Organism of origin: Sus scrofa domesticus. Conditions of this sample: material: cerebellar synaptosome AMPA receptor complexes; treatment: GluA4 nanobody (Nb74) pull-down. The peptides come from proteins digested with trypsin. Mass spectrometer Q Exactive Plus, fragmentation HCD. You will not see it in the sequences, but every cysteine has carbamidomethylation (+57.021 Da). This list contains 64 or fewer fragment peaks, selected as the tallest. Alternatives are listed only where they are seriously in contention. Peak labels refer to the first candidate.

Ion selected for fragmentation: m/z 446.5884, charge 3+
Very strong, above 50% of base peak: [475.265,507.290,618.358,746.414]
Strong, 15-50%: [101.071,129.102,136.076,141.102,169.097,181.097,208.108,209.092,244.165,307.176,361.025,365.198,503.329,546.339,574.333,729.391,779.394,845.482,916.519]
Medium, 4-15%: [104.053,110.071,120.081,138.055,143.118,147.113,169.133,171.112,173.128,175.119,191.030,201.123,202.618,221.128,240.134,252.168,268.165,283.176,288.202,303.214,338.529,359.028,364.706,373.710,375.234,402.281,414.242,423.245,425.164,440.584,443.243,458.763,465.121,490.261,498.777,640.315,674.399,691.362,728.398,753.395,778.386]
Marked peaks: 147.113 y1, 303.214 y2, 402.281 y3, 503.329 y4, 252.168 y4++, 618.358 y5, 746.414 y6, 373.710 y6++, 845.482 y7, 423.245 y7++, 916.519 y8, 458.763 y8++, 507.290 y9++, 338.529 y9+++, 129.102 y1-H2O, 728.398 y6-H2O, 729.391 y6-NH3, 364.706 y6-H2O++, 365.198 y6-NH3++, 414.242 y7-H2O++, 498.777 y9-NH3++, 208.108 b2-H2O, 209.092 b2-NH3, 307.176 b3-H2O, 475.265 b5-H2O, 574.333 b6-H2O, 101.071 a1, 440.584 prec-H2O+++, 141.102 PA-CO internal, 143.118 AV-CO internal, 169.097 PA internal, 171.112 AV internal, 173.128 TV-CO internal, 201.123 TV internal, 268.165 VPA internal
Best candidate: QPVPAVQDTVRK [very high]
Elemental formula: C58H100N18O18 | Monoisotopic mass: 1336.7463 Da | Error: -2.2 ppm | Explained intensity: 70% | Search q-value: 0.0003 | Neutral mass: 1336.743 Da